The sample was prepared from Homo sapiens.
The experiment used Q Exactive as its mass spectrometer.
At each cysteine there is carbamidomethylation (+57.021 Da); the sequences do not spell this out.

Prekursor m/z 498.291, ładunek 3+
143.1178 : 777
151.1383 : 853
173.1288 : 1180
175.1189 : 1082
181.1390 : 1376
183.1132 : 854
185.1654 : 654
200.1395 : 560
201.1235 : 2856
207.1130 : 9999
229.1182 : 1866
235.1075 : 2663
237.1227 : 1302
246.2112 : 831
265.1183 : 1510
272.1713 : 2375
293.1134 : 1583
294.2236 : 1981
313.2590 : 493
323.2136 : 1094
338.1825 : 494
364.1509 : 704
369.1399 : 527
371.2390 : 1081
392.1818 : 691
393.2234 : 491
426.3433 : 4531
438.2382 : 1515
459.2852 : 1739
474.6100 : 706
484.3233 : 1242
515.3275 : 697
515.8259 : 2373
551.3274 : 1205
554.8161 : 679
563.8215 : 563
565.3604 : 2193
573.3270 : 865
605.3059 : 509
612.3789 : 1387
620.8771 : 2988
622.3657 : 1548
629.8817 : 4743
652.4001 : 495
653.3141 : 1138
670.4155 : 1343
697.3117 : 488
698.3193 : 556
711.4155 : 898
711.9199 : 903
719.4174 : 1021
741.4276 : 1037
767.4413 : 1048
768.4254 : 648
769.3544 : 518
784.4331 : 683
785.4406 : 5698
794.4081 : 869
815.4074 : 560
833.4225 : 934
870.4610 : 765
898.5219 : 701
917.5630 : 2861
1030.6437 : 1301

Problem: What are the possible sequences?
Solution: {"AYEVLK[+4.0251]DEDLR[+6.0201]K[+4.0251]": "99%"}

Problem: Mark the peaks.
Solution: 207.1130 a2, 785.4406 y6, 629.8817 y10++, 426.3433 y3, 620.8771 y10-H2O++, 917.5630 y7, 201.1235 internal EV-CO, 235.1075 b2, 515.8259 y8++, 565.3604 y9++, 229.1182 internal EV, 459.2852 y7++, 293.1134 internal YE, 265.1183 internal YE-CO, 670.4155 y5, 1030.6437 y8, 711.9199 y11++ iso1, 711.4155 y11++, 151.1383 y1, 246.2112 internal LK[+4.0251], 474.6100 y11+++, 364.1509 b3, 392.1818 internal YEV, 652.4001 y5-H2O, 313.2590 y2, 393.2234 y6++